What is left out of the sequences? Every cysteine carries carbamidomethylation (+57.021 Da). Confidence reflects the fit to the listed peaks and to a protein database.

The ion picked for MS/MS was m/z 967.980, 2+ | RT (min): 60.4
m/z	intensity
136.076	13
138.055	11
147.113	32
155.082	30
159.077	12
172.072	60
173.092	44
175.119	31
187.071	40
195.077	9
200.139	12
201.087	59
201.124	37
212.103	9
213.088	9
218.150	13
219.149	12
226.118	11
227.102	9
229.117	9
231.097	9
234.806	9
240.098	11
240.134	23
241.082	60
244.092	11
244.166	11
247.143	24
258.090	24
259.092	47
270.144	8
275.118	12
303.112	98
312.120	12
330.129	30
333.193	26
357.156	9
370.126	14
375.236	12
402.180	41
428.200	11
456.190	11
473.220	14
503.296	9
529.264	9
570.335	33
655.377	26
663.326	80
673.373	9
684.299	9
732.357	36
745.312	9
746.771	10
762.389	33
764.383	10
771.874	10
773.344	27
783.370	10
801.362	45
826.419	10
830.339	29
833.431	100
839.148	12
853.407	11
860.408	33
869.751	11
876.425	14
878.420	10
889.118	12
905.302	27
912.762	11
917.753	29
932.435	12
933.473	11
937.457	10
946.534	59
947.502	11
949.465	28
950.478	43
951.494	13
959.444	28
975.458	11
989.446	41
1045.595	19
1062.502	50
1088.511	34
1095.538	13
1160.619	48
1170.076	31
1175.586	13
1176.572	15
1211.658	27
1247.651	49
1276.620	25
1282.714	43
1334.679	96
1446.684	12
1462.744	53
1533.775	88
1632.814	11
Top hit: GNMVAQSSDVIAVCQSLR (99%)
Modified residues: only the fixed ones | Chemical formula: C78H135N25O28S2 | Calculated mass: 1933.9350 Da | Explained intensity: 35% | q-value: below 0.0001 | Protein: MMS19 nucleotide excision repair protein homolog (MMS19, Q96T76) | Precursor neutral mass: 1933.945 Da | Residues the ladder does not order: G1-N2, S16-L17
Peak labels: 175.119: y1+; 375.236: y3+; 503.296: y4+; 663.326: y5+; 762.389: y6+; 833.431: y7+; 1045.595: y9+; 1160.619: y10+; 1247.651: y11+; 1334.679: y12+; 1462.744: y13+; 1533.775: y14+; 1632.814: y15+; 172.072: b2+; 303.112: b3+; 402.180: b4+; 473.220: b5+; 989.446: b10+; 456.190: b5-NH3+; 275.118: a3+

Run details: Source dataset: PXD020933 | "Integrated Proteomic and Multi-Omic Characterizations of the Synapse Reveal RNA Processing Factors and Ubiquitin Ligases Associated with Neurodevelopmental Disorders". The study's record names Homo sapiens and Mus musculus. Experimental condition: strain: hiPSC-derived induced neurons; material: induced neurons; time: 3 weeks; extract: postsynaptic density fraction. Digest: trypsin. Measured on Q Exactive (HCD).